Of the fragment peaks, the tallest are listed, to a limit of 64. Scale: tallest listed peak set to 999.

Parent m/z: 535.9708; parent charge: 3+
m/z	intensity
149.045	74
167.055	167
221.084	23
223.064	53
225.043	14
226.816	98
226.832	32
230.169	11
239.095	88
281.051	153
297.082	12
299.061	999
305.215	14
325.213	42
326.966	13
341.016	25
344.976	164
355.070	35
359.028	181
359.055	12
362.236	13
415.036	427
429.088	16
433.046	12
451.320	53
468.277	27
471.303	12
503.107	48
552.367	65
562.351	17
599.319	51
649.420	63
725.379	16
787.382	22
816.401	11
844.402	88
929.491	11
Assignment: (+304.21)-YMMGGIPTK(+304.21), probable, 90%
Calculated mass: 1604.8916 Da; Precursor mass error: -0.6 ppm; Matched intensity: 14%; Cleavages seen: 7 of 8; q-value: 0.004; Measured neutral mass: 1604.891 Da; Order not fixed by the main ion series: M3-G4
Marked peaks:
  305.215 tag ion
  325.213 y3²⁺
  451.320 y1
  468.277 b1
  552.367 y2
  599.319 b2
  649.420 y3
  787.382 b4
  816.401 a5
  844.402 b5

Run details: The peptides come from proteins digested with trypsin. These spectra were measured on Orbitrap Fusion Lumos.